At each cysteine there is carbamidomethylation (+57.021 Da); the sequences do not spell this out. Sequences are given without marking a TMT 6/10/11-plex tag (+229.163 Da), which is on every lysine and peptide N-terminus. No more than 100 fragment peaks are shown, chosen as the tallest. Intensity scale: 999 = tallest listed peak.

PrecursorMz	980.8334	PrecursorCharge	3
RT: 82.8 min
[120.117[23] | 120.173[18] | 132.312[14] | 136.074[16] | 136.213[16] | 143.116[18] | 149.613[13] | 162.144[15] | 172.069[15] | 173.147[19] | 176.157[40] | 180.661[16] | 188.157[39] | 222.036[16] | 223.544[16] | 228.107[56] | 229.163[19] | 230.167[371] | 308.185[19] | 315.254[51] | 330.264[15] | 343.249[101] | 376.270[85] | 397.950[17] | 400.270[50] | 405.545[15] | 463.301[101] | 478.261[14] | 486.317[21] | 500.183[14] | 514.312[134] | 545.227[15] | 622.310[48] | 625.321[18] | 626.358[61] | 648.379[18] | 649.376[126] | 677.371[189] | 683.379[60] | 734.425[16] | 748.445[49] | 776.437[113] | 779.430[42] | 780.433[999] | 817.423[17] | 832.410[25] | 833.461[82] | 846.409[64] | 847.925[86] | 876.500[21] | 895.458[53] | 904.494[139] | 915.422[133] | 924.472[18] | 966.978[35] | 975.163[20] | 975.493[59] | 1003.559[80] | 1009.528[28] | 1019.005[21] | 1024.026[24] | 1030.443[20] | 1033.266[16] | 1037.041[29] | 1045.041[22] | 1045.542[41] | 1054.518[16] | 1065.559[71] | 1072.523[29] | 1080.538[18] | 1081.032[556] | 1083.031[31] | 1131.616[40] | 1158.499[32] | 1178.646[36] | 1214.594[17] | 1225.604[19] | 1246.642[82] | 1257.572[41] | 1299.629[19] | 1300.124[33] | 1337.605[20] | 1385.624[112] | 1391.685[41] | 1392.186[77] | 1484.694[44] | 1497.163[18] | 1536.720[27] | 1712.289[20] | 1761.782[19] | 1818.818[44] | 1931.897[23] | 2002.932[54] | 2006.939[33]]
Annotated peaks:
| m/z | ion |
|---|---|
| 136.074 | immonium Y |
| 172.069 | GN internal |
| 230.167 | whole tag |
| 315.254 | a1 |
| 343.249 | b1 |
| 376.270 | y1 |
| 400.270 | b2 |
| 463.301 | y2 |
| 486.317 | a3 |
| 514.312 | b3 |
| 626.358 | y3 |
| 649.376 | a4 |
| 677.371 | b4 |
| 683.379 | y4 |
| 748.445 | a5 |
| 776.437 | b5 |
| 780.433 | y5 |
| 833.461 | b6 |
| 846.409 | b13++ |
| 847.925 | y13++ |
| 876.500 | a7 |
| 895.458 | y6 |
| 904.494 | b7 |
| 966.978 | b16++ |
| 975.163 | parent-NH3+++ |
| 975.493 | parent-NH3+++ iso1 |
| 1003.559 | b8 |
| 1019.005 | y16++ |
| 1054.518 | y17++ |
| 1065.559 | y8 |
| 1072.523 | b18-NH3++ |
| 1081.032 | b18++ |
| 1083.031 | y18++ |
| 1131.616 | b9 |
| 1178.646 | y9 |
| 1246.642 | b10 |
| 1299.629 | y22++ |
| 1300.124 | y22++ iso1 |
Hits:
* LGNYVGAVQDCERAIGIDPGYSK (very strong, 99%)
PTMs: only the fixed ones
Molecular formula: C123[13C]8H208N32[15N]2O40S
Error: -14.7 ppm
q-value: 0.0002
Protein's organism: Mus musculus

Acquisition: Species of origin: Mus musculus. Sample conditions: run type: fraction series; material: striatum; mixed conditions: vehicle + L-dopa and sitagliptin + L-dopa; fraction: fraction 05. Digestion was done with trypsin. Spectra were acquired by HCD fragmentation; the instrument was Orbitrap Exploris 240.